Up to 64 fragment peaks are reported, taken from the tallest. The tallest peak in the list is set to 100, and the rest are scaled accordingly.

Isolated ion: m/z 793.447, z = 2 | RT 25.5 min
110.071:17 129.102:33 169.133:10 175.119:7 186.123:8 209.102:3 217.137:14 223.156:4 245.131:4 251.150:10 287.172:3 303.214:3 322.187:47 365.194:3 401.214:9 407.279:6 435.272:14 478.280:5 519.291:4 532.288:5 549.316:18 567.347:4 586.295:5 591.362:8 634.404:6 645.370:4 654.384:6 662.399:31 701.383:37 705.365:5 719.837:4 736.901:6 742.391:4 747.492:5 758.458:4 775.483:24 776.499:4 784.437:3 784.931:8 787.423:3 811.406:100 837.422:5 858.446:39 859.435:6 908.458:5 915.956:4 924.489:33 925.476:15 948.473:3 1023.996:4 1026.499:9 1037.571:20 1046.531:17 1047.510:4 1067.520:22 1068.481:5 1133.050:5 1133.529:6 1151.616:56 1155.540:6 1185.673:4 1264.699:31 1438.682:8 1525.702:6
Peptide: IAHLNLLPQGQPER
Est. probability: 99%
Mods: none
Calculated monoisotopic mass: 1584.8736 Da
Explained intensity: 65%
Bond coverage: 10 of 13
Species: Akkermansia muciniphila
Order not fixed by the main ion series: P8-Q9, G10-Q11, P12-E13
Peaks accounted for: y_1 175.12, y_3 401.21, y_5 586.30, y_7 811.41, y_8 924.49, y_9 1037.57, y_9^2 519.29, y_10 1151.62, y_11 1264.70, y_12^2 701.38, y_13^2 736.90, b_3 322.19, b_4 435.27, b_5 549.32, b_6 662.40, b_7 775.48, b_11 1185.67, b_5-NH3 532.29, b_6-NH3 645.37, b_7-NH3 758.46, a_4 407.28, a_6 634.40, a_7 747.49, precursor-H2O^2 784.44, precursor-NH3^2 784.93, int AH 209.10, int HL-CO 223.16, int HL 251.15, int HLN 365.19, int HLNL 478.28, immonium H 110.07
Likely co-fragmented peptide: TGKPVEKLSPWETGYWSEKR (3+), giving b_3 287.17, y_2 303.21, y_5 705.37, y_8 1026.50, y_9 1155.54, y_11 1438.68, y_12 1525.70

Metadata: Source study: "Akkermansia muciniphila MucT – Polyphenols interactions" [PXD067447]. The sample derives from Akkermansia muciniphila ATCC BAA-835. Sample details: strain: MucT (ATCC BAA-835); material: cells; medium: basal medium; treatment: vehicle control; time: 21 h. Digestion: trypsin. Peptides were fragmented with HCD and the spectra were recorded on Orbitrap Exploris 480.